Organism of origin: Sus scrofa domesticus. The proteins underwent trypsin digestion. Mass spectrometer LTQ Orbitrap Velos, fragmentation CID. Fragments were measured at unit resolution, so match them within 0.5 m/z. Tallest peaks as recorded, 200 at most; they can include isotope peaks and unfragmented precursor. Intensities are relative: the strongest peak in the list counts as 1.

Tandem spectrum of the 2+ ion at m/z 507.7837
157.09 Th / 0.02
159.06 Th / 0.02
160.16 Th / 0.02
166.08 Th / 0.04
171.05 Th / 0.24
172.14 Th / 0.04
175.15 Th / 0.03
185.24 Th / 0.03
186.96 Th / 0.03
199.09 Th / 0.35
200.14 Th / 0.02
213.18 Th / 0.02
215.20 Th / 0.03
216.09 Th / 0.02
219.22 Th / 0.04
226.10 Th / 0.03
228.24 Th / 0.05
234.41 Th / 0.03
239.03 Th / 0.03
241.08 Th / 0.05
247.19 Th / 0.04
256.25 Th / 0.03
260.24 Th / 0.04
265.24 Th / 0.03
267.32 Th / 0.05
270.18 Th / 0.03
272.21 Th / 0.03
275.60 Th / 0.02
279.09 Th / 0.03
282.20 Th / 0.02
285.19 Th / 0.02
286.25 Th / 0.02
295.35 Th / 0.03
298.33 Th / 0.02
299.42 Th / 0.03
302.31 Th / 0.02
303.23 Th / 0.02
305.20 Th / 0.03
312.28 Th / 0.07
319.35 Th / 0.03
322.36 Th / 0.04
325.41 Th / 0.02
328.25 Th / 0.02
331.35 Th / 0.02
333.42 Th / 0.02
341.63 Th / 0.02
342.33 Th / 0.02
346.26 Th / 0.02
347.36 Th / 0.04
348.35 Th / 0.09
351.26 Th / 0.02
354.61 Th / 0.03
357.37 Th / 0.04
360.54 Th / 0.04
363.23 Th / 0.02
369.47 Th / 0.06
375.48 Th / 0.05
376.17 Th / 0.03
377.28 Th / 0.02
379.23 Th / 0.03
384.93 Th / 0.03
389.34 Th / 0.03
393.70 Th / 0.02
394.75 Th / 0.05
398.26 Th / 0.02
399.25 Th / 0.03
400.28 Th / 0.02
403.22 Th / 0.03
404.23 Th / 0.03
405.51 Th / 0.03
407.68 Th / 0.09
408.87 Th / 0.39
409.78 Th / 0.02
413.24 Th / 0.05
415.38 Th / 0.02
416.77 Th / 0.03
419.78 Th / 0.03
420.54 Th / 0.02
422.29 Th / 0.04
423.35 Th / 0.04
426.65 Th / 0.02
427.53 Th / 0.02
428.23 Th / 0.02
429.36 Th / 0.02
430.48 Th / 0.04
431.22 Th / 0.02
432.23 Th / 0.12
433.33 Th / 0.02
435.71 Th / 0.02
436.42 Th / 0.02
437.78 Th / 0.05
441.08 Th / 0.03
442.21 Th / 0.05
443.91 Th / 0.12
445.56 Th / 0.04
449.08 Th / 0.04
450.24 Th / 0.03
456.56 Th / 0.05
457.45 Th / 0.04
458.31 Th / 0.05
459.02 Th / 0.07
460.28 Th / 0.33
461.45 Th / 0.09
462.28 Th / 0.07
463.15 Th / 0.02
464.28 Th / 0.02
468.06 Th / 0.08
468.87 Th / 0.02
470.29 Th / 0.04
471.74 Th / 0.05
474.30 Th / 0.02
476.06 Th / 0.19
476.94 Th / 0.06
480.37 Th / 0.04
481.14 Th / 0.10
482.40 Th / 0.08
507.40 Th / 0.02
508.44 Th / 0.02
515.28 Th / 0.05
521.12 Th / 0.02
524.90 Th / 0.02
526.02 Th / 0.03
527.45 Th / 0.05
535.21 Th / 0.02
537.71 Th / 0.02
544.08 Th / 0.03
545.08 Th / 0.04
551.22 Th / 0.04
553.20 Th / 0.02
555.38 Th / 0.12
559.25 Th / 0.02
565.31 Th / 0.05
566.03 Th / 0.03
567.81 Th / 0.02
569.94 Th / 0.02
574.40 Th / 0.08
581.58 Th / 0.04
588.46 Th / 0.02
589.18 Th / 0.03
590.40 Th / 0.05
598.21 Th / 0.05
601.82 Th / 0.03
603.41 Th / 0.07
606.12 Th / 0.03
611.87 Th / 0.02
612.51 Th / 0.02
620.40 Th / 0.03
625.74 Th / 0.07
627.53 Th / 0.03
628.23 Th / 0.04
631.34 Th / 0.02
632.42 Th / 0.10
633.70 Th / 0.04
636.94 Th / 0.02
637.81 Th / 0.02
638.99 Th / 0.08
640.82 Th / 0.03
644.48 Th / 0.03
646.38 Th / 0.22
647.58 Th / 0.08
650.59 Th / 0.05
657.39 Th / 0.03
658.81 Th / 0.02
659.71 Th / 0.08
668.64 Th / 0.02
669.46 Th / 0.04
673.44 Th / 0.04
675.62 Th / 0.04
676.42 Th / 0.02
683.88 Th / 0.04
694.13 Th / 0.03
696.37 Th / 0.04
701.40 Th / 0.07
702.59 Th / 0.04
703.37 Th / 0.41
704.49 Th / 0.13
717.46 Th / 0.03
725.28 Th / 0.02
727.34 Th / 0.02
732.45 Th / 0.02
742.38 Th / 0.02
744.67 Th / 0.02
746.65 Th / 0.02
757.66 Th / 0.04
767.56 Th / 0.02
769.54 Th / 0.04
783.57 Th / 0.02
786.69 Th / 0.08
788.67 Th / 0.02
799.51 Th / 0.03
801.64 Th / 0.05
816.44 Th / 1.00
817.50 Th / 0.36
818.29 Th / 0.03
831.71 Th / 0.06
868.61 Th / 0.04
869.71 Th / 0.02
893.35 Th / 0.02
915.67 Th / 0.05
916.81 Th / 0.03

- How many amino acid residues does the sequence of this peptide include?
  9 amino acid residues.

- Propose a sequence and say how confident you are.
  VVIGWPESK
Estimated probability: 99%

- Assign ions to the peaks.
  171.05: a2; 199.09: b2; 312.28: b3; 408.87: y7^2+; 460.28: y4; 461.45: y4 isotope; 555.38: b5; 646.38: y5; 647.58: y5 isotope; 703.37: y6; 704.49: y6 isotope; 816.44: y7; 817.50: y7 isotope